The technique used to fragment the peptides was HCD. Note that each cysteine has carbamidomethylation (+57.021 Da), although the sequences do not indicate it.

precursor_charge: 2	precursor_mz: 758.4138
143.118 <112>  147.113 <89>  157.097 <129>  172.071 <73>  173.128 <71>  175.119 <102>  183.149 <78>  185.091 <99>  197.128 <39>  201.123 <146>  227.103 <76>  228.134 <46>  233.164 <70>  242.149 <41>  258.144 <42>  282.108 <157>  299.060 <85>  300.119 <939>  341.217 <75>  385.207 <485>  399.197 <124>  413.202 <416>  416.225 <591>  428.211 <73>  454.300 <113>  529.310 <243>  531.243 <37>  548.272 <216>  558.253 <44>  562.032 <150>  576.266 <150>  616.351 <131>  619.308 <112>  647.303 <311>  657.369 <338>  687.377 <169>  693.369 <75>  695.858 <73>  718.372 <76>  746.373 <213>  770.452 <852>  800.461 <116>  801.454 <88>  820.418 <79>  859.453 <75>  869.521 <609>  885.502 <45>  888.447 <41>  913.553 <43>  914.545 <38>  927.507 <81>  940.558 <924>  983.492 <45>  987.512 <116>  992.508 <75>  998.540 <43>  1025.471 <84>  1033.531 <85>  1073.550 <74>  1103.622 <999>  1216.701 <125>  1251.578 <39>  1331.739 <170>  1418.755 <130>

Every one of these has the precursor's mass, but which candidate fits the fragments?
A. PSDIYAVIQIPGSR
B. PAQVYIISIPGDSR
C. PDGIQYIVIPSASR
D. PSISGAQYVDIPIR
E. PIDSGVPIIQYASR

A: PSDIYAVIQIPGSR. b and y ions matched to peaks: 19 for A, 3 for B, 2 for C, 5 for D and 4 for E.

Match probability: 99%
Peak annotations: 175.12: y(1), 416.23: y(4), 529.31: y(5), 657.37: y(6), 770.45: y(7), 869.52: y(8), 940.56: y(9), 1103.62: y(10), 1216.70: y(11), 1331.74: y(12), 1418.76: y(13), 185.09: b(2), 300.12: b(3), 413.20: b(4), 576.27: b(5), 647.30: b(6), 746.37: b(7), 859.45: b(8), 987.51: b(9), 399.20: y(4)-NH3, 282.11: b(3)-H2O, 558.25: b(5)-H2O, 157.10: a(2), 385.21: a(4), 548.27: a(5), 619.31: a(6), 718.37: a(7), 242.15: internal IQ, 341.22: internal VIQ, 454.30: internal VIQI